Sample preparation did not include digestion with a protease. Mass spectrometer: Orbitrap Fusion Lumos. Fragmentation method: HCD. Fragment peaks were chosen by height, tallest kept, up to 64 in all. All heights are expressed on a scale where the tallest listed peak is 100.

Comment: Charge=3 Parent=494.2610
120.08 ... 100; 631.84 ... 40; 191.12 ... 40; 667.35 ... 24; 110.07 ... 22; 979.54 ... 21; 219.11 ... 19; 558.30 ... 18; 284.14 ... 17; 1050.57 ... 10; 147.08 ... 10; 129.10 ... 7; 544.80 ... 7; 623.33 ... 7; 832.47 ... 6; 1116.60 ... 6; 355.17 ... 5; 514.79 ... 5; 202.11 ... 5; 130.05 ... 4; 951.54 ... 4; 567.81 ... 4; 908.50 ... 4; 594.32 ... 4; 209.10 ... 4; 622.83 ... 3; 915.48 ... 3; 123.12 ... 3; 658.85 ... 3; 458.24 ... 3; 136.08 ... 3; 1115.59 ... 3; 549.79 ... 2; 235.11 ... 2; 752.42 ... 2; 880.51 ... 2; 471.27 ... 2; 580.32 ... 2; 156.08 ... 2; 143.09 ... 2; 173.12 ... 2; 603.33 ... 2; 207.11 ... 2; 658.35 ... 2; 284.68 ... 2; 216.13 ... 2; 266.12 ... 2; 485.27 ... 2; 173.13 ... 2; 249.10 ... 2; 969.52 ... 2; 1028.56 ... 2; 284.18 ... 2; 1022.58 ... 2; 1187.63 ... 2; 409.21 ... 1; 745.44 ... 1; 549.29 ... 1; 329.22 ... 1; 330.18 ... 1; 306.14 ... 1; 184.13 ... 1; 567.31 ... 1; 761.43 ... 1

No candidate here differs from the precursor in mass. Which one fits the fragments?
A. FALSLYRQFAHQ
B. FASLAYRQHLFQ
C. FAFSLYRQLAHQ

Candidate C: FAFSLYRQLAHQ. Totals of matched b and y ions: 7 for A, 7 for B and 13 for C.

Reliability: 99%
Peak labels:
| m/z | ion |
|---|---|
| 147.08 | y1 +Q |
| 284.14 | y2 +H |
| 355.17 | y3 +A |
| 752.42 | y6 +RQL |
| 915.48 | y7 +Y |
| 458.24 | y7++ |
| 1028.56 | y8 +L |
| 514.79 | y8++ |
| 1115.59 | y9 +S |
| 558.30 | y9++ |
| 631.84 | y10++ +F |
| 667.35 | y11++ +A |
| 219.11 | b2 +FA |
| 130.05 | y1-NH3 |
| 266.12 | y2-H2O |
| 549.29 | y9-H2O++ |
| 549.79 | y9-NH3++ |
| 622.83 | y10-H2O++ |
| 623.33 | y10-NH3++ |
| 658.35 | y11-H2O++ |
| 658.85 | b11-H2O++ |
| 191.12 | a2 |
| 207.11 | internal FS-CO |
| 209.10 | internal AH |
| 235.11 | internal FS |
| 306.14 | internal AFS |
| 110.07 | imm(H) |
| 120.08 | imm(F) |
| 136.08 | imm(Y) |